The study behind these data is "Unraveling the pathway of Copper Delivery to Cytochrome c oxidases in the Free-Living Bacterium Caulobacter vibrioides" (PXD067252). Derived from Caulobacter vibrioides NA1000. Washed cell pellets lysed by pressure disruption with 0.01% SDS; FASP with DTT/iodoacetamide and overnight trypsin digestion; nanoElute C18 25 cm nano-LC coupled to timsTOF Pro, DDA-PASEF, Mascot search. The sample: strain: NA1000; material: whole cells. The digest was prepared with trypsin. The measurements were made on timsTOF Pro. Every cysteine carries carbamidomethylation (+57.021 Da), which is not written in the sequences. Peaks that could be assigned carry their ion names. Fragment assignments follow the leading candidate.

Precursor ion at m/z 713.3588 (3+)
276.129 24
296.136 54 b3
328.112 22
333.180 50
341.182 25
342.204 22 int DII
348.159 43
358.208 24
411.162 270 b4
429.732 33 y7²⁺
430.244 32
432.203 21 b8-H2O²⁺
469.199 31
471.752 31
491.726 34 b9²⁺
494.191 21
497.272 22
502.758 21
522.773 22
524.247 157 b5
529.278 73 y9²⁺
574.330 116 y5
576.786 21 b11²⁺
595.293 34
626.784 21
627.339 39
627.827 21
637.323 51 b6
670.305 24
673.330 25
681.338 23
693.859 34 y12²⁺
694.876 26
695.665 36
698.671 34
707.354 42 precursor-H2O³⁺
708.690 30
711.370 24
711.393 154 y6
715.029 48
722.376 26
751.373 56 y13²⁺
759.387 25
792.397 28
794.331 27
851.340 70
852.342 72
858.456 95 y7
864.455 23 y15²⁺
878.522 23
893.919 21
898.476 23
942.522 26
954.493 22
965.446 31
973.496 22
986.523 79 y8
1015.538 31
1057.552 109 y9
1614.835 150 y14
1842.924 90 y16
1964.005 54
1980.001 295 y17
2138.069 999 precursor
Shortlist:
1. SAHDIIDETVAQFHQITGR - almost certain, 99%
Modifications: none
Calculated monoisotopic mass: 2137.0552 Da
Precursor mass error: -0.3 ppm
Matched intensity: 70%
Protein: 2-nitropropane dioxygenase family protein (CCNA_01641, A0A0H3C7X3)
Location: 283-301
Protein's organism: Caulobacter vibrioides
Stretches of unproven order: S1-A2, E8-T9, Q15-R19